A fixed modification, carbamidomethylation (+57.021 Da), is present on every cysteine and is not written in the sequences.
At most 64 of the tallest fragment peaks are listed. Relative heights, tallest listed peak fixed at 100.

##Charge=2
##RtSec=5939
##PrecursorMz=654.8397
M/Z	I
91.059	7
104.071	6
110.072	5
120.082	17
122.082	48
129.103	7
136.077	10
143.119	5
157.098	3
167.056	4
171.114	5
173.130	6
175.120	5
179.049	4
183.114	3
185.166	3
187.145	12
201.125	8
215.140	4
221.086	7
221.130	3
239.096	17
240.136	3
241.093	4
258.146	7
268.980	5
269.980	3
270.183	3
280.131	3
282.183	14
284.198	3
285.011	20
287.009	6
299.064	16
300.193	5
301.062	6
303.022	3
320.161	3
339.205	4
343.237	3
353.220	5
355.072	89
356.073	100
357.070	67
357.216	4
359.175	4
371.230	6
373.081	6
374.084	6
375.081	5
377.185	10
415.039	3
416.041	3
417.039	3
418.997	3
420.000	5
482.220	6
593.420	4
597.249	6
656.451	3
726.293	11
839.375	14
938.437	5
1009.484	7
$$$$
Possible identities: {"LSVAVLEDCFR": "99%"}
Precursor error: +8.0 ppm | Bond coverage: 8 of 10 | Neutral mass: 1307.665 Da | Stretches of unproven order: L1-S2, C9-F10
Marked peaks:
- imm. F, 120.082
- a2+, 173.130
- y1+, 175.120
- b2-H2O+, 183.114
- b2+, 201.125
- b3-H2O+, 282.183
- b3+, 300.193
- a4+, 343.237
- b4-H2O+, 353.220
- b4+, 371.230
- y3+, 482.220
- y4+, 597.249
- y5+, 726.293
- y6+, 839.375
- y7+, 938.437
- y8+, 1009.484

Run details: The study covers Ixodes scapularis and Oryctolagus cuniculus. Sample details: extract: urea protein extract, trypsin digest. Digest: trypsin. The measurements were made on Q Exactive HF.